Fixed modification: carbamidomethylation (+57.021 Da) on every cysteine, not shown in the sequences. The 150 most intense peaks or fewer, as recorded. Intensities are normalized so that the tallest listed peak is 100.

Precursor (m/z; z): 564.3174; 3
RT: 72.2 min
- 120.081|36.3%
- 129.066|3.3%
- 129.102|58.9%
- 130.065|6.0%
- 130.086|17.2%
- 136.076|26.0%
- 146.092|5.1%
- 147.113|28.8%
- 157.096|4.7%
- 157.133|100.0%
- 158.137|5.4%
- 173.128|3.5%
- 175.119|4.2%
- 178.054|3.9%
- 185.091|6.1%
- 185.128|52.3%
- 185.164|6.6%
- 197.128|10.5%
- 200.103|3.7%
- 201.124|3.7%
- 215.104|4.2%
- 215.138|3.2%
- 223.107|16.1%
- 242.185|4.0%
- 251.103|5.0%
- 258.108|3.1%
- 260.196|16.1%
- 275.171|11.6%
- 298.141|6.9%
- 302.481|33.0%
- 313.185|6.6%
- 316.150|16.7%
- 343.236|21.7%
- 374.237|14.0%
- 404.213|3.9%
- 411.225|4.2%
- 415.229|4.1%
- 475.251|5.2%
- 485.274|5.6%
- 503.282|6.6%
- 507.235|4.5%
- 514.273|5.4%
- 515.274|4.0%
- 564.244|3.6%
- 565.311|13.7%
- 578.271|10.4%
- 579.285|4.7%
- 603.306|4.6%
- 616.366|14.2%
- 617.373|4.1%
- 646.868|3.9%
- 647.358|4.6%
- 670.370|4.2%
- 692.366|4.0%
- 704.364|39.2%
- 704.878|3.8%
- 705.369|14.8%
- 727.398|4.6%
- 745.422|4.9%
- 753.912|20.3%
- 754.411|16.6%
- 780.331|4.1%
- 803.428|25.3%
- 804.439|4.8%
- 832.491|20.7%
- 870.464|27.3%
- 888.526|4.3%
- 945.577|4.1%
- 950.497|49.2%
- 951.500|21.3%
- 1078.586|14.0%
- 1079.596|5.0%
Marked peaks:
m/z 120.081: immonium F
m/z 129.066: GA internal
m/z 129.102: y(1)-H2O
m/z 130.086: y(1)-NH3
m/z 147.113: y(1)
m/z 157.133: a(2)
m/z 158.137: a(2) 13C
m/z 185.128: b(2)
m/z 197.128: TL-H2O internal
m/z 200.103: QA internal
m/z 201.124: y(2)-NH3
m/z 215.104: VD internal
m/z 215.138: TL internal
m/z 242.185: LK internal
m/z 258.108: AEG internal
m/z 275.171: y(3)
m/z 298.141: VDT-H2O internal
m/z 316.150: VDT internal
m/z 343.236: TLK internal
m/z 404.213: y(4)
m/z 475.251: y(5)
m/z 603.306: y(6)
m/z 646.868: y(12) 2+
m/z 704.364: y(7)
m/z 705.369: y(7) 13C
m/z 753.912: y(14) 2+
m/z 754.411: y(14) 2+ 13C
m/z 803.428: y(8)
m/z 888.526: b(8)
m/z 950.497: y(9)
m/z 951.500: y(9) 13C
m/z 1078.586: y(10)
m/z 1079.596: y(10) 13C
Putative peptide: ALVDTLKFVTQAEGAK, 99%
Mods: none
Error: +0.1 ppm
Explained intensity: 65%
Protein: Apolipoprotein B-100 (APOB, P04114)
Organism: Homo sapiens
Neutral mass: 1689.930 Da
Order not shown by the fragments: A1-L2, V3-D4, T5-L6, G14-A15

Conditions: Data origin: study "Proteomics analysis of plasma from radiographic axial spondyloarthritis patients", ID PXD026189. Sample source (organism): Homo sapiens. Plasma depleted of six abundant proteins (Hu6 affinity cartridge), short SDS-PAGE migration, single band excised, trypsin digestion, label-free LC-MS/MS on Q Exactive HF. Experimental condition: material: depleted plasma; treatment: adalimumab; clinical group: axial spondyloarthritis, responder. Digested with trypsin. Measured on Q Exactive HF.